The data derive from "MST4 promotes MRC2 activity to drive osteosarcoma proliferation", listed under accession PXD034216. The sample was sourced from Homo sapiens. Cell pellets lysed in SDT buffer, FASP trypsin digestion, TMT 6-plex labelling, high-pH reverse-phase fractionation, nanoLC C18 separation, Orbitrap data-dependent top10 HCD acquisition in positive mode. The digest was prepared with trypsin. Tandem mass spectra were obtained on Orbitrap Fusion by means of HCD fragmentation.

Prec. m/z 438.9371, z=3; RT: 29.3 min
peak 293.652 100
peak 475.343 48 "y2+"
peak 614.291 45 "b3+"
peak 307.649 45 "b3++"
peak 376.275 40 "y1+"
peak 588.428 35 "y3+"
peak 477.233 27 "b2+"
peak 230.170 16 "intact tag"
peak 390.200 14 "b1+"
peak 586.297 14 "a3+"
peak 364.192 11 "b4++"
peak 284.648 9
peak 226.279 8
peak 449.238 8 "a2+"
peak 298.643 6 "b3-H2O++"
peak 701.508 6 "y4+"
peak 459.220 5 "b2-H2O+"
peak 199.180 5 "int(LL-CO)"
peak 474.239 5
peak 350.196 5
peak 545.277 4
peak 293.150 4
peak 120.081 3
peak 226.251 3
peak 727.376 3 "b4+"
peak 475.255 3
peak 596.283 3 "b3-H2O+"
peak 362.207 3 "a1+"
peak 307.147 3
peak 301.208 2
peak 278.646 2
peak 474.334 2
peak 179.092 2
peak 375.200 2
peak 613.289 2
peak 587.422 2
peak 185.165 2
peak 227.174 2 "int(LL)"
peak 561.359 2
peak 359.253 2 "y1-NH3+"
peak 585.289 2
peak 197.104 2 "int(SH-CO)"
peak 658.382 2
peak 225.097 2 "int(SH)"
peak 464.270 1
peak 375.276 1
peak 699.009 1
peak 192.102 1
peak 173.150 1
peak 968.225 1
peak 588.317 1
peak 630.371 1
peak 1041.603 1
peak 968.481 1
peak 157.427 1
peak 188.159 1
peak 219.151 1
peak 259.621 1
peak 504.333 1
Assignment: (tmt)-C(cam)SHLLVK(tmt)
Confidence in the match: confident, 99%
Other contenders: none found
PTMs: a TMT 6/10/11-plex tag on the N-terminus, carbamidomethylation on C1 and a TMT 6/10/11-plex tag on K7 | Elemental formula: C53[13C]8H105N13[15N]2O14S | Theoretical neutral mass: 1313.7895 Da | Protein: Peptidyl-prolyl cis-trans isomerase NIMA-interacting 1 (PIN1, Q13526) | Location: 57-63 | Protein's organism: Homo sapiens | Observed mass: 1313.789 Da